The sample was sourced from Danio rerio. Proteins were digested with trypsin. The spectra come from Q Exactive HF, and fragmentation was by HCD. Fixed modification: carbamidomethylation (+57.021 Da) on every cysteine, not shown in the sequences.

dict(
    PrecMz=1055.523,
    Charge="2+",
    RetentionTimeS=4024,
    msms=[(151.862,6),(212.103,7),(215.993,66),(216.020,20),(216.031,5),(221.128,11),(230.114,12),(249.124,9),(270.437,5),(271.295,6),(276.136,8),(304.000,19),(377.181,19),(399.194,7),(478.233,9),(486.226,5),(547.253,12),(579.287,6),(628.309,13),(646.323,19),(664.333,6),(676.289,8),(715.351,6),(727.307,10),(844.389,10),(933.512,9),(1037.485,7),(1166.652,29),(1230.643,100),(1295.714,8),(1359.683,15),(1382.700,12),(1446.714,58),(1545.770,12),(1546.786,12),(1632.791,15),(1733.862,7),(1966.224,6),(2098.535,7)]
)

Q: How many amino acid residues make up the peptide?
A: Residues: 19.

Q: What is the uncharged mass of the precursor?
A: Computed: 2109.031 Da. Method: (m/z − 1.00728) × 2.

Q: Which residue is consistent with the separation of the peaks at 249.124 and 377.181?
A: That is a gap of 128.057, so it matches glutamine (Q) (residue mass 128.059).

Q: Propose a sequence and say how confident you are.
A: TFQTSVSEPAELQLM[Oxidation]STPK
How sure: 0.99
Lower-ranked matches: none close

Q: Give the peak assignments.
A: 579.287 -> y5; 933.512 -> y8; 1230.643 -> y11; 1359.683 -> y12; 1446.714 -> y13; 1545.770 -> y14; 1632.791 -> y15; 1733.862 -> y16; 249.124 -> b2; 377.181 -> b3; 478.233 -> b4; 664.333 -> b6; 715.351 -> y13-NH3²⁺; 547.253 -> b5-H2O; 646.323 -> b6-H2O; 221.128 -> a2; 212.103 -> int QT-H2O; 230.114 -> int QT; 276.136 -> int FQ; 1546.786 -> y14 M+1

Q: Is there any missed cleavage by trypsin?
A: No missed cleavages.

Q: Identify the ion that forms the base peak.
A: The peak at m/z 1230.643 belongs to y11, i.e. the last 11 residues (PAELQLMSTPK), charge 1+.

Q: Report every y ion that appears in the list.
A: y5, y8, y11, y12, y13, y14, y15 and y16.

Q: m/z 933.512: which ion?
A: The identity of the m/z 933.512 peak is y8: the last 8 residues (LQLMSTPK), charge 1+.